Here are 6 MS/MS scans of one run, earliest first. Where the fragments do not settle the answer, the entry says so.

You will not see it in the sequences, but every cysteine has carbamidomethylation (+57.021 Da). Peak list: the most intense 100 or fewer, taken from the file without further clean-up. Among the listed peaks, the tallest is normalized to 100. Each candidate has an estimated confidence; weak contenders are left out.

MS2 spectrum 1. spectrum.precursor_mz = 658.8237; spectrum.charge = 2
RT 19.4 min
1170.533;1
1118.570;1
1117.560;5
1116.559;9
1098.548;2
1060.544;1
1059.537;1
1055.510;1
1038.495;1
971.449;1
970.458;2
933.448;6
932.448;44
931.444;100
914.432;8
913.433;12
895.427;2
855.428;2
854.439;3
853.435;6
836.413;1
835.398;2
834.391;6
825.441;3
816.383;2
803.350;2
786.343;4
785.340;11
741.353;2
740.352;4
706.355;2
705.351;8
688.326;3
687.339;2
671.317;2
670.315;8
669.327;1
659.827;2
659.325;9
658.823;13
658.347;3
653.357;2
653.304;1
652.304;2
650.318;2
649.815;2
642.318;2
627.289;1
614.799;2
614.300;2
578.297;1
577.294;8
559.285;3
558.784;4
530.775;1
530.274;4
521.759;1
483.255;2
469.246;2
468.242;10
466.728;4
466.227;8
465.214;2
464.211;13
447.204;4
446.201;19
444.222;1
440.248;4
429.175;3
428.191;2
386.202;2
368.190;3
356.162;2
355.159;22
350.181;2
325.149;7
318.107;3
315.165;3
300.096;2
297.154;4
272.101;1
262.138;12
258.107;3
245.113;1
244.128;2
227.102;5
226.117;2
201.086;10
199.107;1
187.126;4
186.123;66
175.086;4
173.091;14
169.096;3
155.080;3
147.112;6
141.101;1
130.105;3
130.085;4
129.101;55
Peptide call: AEGKPEQIW(ox)DK
Chance of being right: 90%
Mods: oxidation on W9; From protein: Elongation factor Ts (tsf, A5FJI4); Position in protein: 255-265; Protein's organism: Flavobacterium johnsoniae; Order not shown by the fragments: A1-E2
Peak identities:
129.10  y1-H2O
130.09  y1-NH3
130.11  y1-H2O isotope
147.11  y1
173.09  a2
186.12  int GK
187.13  int GK isotope
199.11  int PE-CO
201.09  b2
227.10  int PE
244.13  y2-H2O
245.11  y2-NH3
258.11  b3
262.14  y2
297.15  int EGK-H2O
315.17  int EGK
318.11  int W(ox)D
355.16  int PEQ
356.16  int PEQ isotope
368.19  b4-H2O
386.20  b4
444.22  int QIW(ox)
446.20  y3-H2O
447.20  y3-H2O isotope
464.21  y3
465.21  y3 isotope
466.23  y7++
466.73  y7++ isotope
468.24  int PEQI
469.25  int PEQI isotope
483.26  b5
521.76  y8-NH3++
530.27  y8++
530.78  y8++ isotope
558.78  y9++
559.29  y4-H2O
577.29  y4
578.30  y4 isotope
614.30  y10-H2O++
614.80  y10-H2O++ isotope
649.82  parent-H2O++
650.32  parent-H2O++ isotope
658.82  parent++
659.33  parent++ isotope
659.83  parent++ 2nd isotope
670.32  int PEQIW(ox)
671.32  int PEQIW(ox) isotope
687.34  y5-H2O
688.33  y5-NH3
705.35  y5
706.36  y5 isotope
740.35  b7
741.35  b7 isotope
785.34  int PEQIW(ox)D
786.34  int PEQIW(ox)D isotope
816.38  y6-H2O
825.44  a8
834.39  y6
835.40  y6 isotope
836.41  b8-NH3
853.44  b8
854.44  b8 isotope
913.43  y7-H2O
914.43  y7-H2O isotope
931.44  y7
932.45  y7 isotope
933.45  y7 2nd isotope
1055.51  b9
1059.54  y8
1060.54  y8 isotope
1098.55  y9-H2O
1116.56  y9
1117.56  y9 isotope
1118.57  y9 2nd isotope
1170.53  b10

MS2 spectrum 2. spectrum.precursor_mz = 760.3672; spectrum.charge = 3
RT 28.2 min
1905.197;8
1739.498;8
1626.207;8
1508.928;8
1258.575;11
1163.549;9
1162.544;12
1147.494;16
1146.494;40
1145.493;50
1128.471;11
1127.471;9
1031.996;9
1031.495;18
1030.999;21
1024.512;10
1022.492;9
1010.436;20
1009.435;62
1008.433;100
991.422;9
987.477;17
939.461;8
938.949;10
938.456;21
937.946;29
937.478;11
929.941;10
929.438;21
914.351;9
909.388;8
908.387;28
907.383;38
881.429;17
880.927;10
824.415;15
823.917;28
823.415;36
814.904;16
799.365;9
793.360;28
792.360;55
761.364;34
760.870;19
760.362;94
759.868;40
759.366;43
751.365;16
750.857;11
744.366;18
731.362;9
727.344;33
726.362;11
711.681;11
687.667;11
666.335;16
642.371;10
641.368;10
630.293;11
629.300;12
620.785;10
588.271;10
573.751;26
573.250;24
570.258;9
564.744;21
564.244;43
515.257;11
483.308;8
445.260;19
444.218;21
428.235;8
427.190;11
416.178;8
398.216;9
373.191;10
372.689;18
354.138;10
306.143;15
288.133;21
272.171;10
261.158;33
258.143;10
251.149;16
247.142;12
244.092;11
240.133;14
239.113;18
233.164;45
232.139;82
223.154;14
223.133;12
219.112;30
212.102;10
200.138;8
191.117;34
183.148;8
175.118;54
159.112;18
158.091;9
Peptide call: FASVNDKGEFE(me)SPIPSDNRR
Chance of being right: 35%
Competing matches: none of these 65%
Peak identities:
158.09  y1-NH3
175.12  y1
191.12  a2
219.11  b2
223.13  y3++
240.13  int ASV-H2O
258.14  int ASV
288.13  b3-H2O
306.14  b3
372.69  y6++
373.19  y6++ isotope
416.18  int SVND
428.24  y3-NH3
445.26  y3
570.26  int PSDNR
630.29  y5-NH3
666.34  y11++
687.67  y18+++
726.36  y6-H2O
727.34  y6-NH3
744.37  y6
750.86  y13-NH3++
751.37  y13-NH3++ isotope
814.90  y14-NH3++
823.42  y14++
823.92  y14++ isotope
824.42  y14++ 2nd isotope
880.93  y15++
881.43  y15++ isotope
929.44  y16-NH3++
929.94  y16-NH3++ isotope
937.48  y8-NH3
937.95  y16++
938.46  y16++ isotope
987.48  y17++
1022.49  y18-NH3++
1024.51  y9-NH3
1031.00  y18++
1031.50  y18++ isotope
1032.00  y18++ 2nd isotope

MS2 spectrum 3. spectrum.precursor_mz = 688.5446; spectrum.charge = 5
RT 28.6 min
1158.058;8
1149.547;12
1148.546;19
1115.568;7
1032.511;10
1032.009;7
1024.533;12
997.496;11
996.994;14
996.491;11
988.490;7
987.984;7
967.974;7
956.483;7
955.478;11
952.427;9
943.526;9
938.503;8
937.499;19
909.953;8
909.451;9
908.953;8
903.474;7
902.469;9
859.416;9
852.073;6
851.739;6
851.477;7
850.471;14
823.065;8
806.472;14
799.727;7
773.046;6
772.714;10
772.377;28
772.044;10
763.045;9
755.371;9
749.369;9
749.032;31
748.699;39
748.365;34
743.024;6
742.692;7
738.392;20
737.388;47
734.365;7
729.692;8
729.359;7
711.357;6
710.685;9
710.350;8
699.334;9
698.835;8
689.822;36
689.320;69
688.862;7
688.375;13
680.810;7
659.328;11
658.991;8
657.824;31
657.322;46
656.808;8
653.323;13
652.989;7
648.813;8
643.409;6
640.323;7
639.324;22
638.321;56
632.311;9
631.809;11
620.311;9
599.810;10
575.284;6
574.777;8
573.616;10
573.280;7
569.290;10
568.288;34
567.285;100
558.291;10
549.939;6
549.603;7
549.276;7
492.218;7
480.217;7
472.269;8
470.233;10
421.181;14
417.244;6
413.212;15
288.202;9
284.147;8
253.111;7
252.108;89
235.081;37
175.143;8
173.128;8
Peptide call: NHPDN(deam)KLPHNIDLHAVTGPGGGATSSLVAPGHEK
Chance of being right: 80%
Competing matches: NHPDNKLPHN(deam)IDLHAVTGPGGGATSSLVAPGHEK 15%
The doubt is over which residue is modified.
From protein: Copper-containing nitrite reductase (Fjoh_2418, A5FH74); Position in protein: 111-144; Protein's organism: Flavobacterium johnsoniae
Peak identities, assuming the first:
235.08  b2-NH3
252.11  b2
253.11  b2 isotope
284.15  y5++
413.21  y3
421.18  int PGHE
470.23  y4
480.22  int HNID
549.28  y5-H2O
549.60  b14+++
549.94  b14+++ isotope
567.29  y5
568.29  y5 isotope
569.29  int PDN(deam)KL
573.28  b15+++
573.62  b15+++ isotope
620.31  y6-H2O
638.32  y6
639.32  y6 isotope
640.32  y6 2nd isotope
658.99  b18+++
659.33  b18+++ isotope
698.84  b12++
699.33  b12++ isotope
710.35  b20+++
710.69  b20+++ isotope
729.36  b21+++
729.69  b21+++ isotope
737.39  y7
738.39  y7 isotope
748.37  b22+++
748.70  b22+++ isotope
749.03  b22+++ 2nd isotope
749.37  b22+++ 3rd isotope
755.37  b13++
772.04  b23+++
850.47  y8
851.48  y8 isotope
859.42  b15++
908.95  b16++
909.45  b16++ isotope
909.95  b16++ 2nd isotope
937.50  y9
938.50  y9 isotope
987.98  b18++
988.49  b18++ isotope
1024.53  y10
1148.55  b23-H2O++

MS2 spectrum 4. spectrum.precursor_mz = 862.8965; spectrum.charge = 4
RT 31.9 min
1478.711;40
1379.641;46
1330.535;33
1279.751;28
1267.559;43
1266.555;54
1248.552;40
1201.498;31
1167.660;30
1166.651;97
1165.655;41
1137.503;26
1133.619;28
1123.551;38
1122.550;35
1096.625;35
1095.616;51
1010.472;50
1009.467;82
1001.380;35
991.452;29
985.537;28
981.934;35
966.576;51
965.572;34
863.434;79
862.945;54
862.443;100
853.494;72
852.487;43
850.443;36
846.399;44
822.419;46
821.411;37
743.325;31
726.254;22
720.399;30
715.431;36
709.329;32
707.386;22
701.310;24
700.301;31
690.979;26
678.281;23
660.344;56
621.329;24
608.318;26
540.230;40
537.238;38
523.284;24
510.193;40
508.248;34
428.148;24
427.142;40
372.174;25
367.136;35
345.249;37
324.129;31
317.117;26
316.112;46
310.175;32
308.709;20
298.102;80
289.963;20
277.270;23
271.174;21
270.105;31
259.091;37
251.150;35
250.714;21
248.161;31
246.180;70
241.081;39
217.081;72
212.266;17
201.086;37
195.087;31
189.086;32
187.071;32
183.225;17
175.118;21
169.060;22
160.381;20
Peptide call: TDSEFM(ox)HGYTLGLLHGEGHEVLYAN(deam)HNVYK
Chance of being right: 80%
Competing matches: TDSEFMH(ox)GYTLGLLHGEGHEVLYAN(deam)HNVYK 5%; none of these 15%
The doubt is over which residue is modified.
From protein: tRNA (guanine-N(7)-)-methyltransferase (trmB, A5FKA8); Position in protein: 161-190; Protein's organism: Flavobacterium johnsoniae
Peak identities, assuming the first:
189.09  a2
217.08  b2
310.18  y2
523.28  y4
660.34  y5
678.28  b12++
743.33  b20+++
846.40  y7
1009.47  y8
1010.47  y8 isotope
1122.55  y9
1123.55  y9 isotope

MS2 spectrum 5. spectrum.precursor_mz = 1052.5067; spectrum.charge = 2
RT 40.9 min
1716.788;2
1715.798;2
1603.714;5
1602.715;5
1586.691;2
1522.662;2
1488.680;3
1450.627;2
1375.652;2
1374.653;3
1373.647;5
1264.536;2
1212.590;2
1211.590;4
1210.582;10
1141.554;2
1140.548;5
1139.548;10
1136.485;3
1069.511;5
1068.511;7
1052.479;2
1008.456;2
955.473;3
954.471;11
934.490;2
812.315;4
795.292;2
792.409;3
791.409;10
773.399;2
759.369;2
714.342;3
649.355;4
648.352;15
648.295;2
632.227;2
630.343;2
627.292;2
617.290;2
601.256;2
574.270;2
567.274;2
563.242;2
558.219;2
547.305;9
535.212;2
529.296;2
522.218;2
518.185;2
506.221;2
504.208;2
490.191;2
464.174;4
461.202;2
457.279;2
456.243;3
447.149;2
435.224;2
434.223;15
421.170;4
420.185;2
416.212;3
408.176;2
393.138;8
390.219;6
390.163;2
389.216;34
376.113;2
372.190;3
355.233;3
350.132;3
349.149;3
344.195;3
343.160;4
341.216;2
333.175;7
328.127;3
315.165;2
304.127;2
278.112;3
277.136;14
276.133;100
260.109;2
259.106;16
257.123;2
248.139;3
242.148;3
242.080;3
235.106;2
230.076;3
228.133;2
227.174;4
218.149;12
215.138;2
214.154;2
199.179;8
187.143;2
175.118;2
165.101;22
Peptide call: FQLINDYAANYE(me)TLTDAK
Chance of being right: 90%
Mods: methylation on E12; From protein: OmpH family outer membrane protein (Fjoh_4758, A5FAK8); Position in protein: 88-105; Protein's organism: Flavobacterium johnsoniae; Order not shown by the fragments: F1-Q2, A17-K18
Peak identities:
187.14  int TL-CO
199.18  int LI-CO
214.15  int QL-CO
215.14  int TL
218.15  y2
227.17  int LI
228.13  int IN
230.08  int ND
235.11  int YA
242.15  int QL
248.14  a2
257.12  int AAN
259.11  b2-NH3
260.11  b2-NH3 isotope
276.13  b2
277.14  b2 isotope
278.11  int NY
315.17  y3-H2O
333.18  y3
341.22  int LIN
343.16  int IND
349.15  int ANY
350.13  int DYA
355.23  int QLI
372.19  b3-NH3
389.22  b3
390.16  int YE(me)T-H2O
390.22  b3 isotope
393.14  int NDY
408.18  int YE(me)T
416.21  y4-H2O
420.19  int YAAN
421.17  int NYE(me)
434.22  y4
435.22  y4 isotope
456.24  int LIND
464.17  int NDYA
506.22  int INDY
522.22  int NYE(me)T
529.30  y5-H2O
547.31  y5
630.34  y6-H2O
648.35  y6
649.36  y6 isotope
714.34  b6-NH3
773.40  y7-H2O
791.41  y7
792.41  y7 isotope
954.47  y8
955.47  y8 isotope
1068.51  y9
1069.51  y9 isotope
1139.55  y10
1140.55  y10 isotope
1141.55  y10 2nd isotope
1210.58  y11
1211.59  y11 isotope
1212.59  y11 2nd isotope
1373.65  y12
1374.65  y12 isotope
1375.65  y12 2nd isotope
1488.68  y13
1602.72  y14
1603.71  y14 isotope
1715.80  y15
1716.79  y15 isotope

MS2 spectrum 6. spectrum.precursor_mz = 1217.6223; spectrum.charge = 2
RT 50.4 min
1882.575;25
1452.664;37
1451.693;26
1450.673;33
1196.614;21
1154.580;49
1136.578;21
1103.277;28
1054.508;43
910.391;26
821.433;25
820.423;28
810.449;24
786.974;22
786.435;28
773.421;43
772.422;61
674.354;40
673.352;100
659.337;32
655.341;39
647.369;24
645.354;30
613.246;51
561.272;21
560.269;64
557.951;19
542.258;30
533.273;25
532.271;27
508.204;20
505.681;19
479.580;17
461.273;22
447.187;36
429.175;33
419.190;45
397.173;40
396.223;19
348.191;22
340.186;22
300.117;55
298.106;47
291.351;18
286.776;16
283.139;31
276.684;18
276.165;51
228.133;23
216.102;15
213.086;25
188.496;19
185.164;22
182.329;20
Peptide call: unknown

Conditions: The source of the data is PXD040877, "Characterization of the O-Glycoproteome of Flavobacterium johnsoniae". The sample material stems from Flavobacterium johnsoniae UW101. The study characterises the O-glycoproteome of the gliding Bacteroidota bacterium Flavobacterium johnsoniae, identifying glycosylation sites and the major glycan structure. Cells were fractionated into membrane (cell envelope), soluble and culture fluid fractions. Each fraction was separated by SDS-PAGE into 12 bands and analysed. The sample: strain: UW101; material: soluble fraction; extract: SDS-PAGE gel bands, trypsin digest. The protease used was trypsin. Instrument | Orbitrap Fusion Lumos.